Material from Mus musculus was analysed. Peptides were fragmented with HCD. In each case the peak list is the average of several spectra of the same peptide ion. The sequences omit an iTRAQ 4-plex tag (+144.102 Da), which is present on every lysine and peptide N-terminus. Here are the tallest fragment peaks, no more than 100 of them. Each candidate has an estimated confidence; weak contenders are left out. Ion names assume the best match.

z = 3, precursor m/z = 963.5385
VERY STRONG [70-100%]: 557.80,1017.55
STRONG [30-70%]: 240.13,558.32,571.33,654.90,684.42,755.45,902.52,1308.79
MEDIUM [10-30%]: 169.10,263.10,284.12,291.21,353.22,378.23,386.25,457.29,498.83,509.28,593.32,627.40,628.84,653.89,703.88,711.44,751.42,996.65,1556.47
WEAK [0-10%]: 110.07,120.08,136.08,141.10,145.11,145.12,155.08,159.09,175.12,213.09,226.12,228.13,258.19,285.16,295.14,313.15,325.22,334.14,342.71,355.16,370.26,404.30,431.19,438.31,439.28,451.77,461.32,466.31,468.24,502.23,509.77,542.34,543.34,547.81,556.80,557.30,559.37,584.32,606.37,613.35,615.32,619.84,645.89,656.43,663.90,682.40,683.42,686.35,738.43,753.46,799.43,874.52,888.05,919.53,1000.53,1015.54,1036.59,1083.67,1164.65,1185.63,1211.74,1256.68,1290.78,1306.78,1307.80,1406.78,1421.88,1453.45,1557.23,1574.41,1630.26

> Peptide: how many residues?
24 amino acid residues.

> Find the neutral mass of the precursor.
A neutral mass of 2887.594 Da follows from (m/z − 1.00728) × 3.

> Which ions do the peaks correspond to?
1017.55 is b8, 654.90 is y11-H3PO4²⁺, 1308.79 is y11-H3PO4, 755.45 is b6, 684.42 is b5, 240.13 is internal PAA, 571.33 is b4, 902.52 is b7, 169.10 is internal PA, 291.21 is y1, 751.42 is y12-H2O²⁺, 284.12 is internal DPA, 457.29 is b3, 996.65 is y7-H3PO4, 353.22 is internal PAAL, 498.83 is y7-H3PO4²⁺, 386.25 is b2, 263.10 is internal FD, 703.88 is y11²⁺, 711.44 is y12-H3PO4²⁺, 627.40 is y5-H3PO4, 141.10 is internal PA-CO, 120.08 is imm F, 145.11 is intact tag, 355.16 is internal DPAA, 1256.68 is b11, 1083.67 is y8-H3PO4, 334.14 is internal AFD, 1211.74 is y10-H3PO4, 542.34 is y8-H3PO4²⁺, 682.40 is internal PGASPK, 404.30 is y2, 1185.63 is b10, 213.09 is internal DP, 1000.53 is b8-NH3, 258.19 is b1, 439.28 is b3-H2O, 1421.88 is y12-H3PO4, 466.31 is internal PAALL, 226.12 is internal PGA, 738.43 is b6-NH3, 874.52 is a7, 543.34 is a4, 606.37 is y10-H3PO4²⁺, 431.19 is internal AFDP, 547.81 is y7²⁺, 313.15 is internal PGAS, 370.26 is internal PK, 656.43 is a5, 461.32 is y3, 155.08 is internal PG, 228.13 is internal NL

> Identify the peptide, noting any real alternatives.
LQANLAFDPAALLPGASPKS(+79.97)PGLK [near certain, 99%]

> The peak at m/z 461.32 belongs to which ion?
What appears at m/z 461.32 is y3, namely the last 3 residues (GLK), charge 1+.

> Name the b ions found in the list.
b1, b2, b3, b4, b5, b6, b7, b8, b10 and b11.